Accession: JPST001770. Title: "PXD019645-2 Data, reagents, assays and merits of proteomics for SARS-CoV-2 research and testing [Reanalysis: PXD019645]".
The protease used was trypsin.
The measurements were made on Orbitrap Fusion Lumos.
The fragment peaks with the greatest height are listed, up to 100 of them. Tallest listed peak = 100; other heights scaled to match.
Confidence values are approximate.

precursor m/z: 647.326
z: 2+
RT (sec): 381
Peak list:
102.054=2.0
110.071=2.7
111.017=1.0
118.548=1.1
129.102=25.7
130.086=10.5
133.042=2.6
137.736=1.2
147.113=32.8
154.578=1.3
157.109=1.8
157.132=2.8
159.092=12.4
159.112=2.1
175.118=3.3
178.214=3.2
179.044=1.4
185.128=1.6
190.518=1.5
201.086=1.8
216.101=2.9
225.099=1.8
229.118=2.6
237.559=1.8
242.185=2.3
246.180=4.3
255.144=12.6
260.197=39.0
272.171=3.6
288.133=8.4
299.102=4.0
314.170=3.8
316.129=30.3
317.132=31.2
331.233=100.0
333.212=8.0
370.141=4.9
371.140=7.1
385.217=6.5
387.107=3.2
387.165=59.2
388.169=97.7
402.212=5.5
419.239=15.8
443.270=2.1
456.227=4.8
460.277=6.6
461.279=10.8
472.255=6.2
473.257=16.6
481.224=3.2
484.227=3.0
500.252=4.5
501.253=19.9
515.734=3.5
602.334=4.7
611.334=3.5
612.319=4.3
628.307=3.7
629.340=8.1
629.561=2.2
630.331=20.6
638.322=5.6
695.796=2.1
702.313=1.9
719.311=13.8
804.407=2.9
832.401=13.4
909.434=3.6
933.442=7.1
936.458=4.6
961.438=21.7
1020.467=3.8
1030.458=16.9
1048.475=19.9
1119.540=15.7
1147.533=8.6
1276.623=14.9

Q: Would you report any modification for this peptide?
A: Yes, it is modified: carbamidomethylation on C6.

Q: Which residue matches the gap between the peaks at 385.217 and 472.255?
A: The step is 87.038; serine (S) has residue mass 87.032 and matches it.

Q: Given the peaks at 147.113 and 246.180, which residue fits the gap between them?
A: The step is 99.067; valine (V) has residue mass 99.068 and matches it.

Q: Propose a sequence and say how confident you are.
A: RLDSSC(cam)LESVK
Confidence in the match: 0.99

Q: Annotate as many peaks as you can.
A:
y1: 147.113
y1-H2O: 129.102
b8: 961.438
b9: 1048.475
b9-H2O: 1030.458
y10-H2O: 1119.540
b6: 719.311
b7: 832.401
y1-NH3: 130.086
b10: 1147.533
y3: 333.212
a8: 933.442
b3: 385.217
b4: 472.255
p-H2O(2+): 638.322
y2: 246.180
y8: 909.434
b9-H2O(2+): 515.734
b8(2+): 481.224
a7: 804.407
C(cam) immonium: 133.042
E immonium: 102.054

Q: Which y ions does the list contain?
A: y1, y2, y3 and y8.

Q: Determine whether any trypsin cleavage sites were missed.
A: The chain stayed uncut after R1, which makes 1.

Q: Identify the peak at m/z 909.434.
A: m/z 909.434 is identified as y8, representing the last 8 residues (SSCLESVK), charge 1+.

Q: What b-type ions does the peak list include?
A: b3, b4, b6, b7, b8, b9 and b10.